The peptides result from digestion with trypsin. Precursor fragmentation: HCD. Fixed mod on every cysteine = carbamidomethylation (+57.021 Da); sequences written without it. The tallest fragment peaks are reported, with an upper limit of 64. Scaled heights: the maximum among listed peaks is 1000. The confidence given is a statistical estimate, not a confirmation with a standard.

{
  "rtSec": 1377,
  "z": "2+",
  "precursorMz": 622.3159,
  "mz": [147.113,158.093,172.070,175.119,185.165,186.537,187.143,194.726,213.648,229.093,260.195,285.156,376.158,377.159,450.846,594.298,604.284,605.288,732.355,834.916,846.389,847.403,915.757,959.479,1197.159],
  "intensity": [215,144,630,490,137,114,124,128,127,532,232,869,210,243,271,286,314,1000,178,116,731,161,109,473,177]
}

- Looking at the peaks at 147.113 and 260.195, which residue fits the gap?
  Observed 113.082, residue mass 113.084, matched to leucine or isoleucine (L/I).

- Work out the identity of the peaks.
  147.113	y1 +K
260.195	y2 +I
732.355	y6
846.389	y7 +N
959.479	y8 +I
172.070	b2 +NG
285.156	b3 +L
229.093	int NN

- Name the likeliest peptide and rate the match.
  1) NGLINNNEDIK | 0.99

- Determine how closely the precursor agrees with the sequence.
  Against the calculated m/z of 622.3175, the error is -2.6 ppm.

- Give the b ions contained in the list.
  b2 and b3.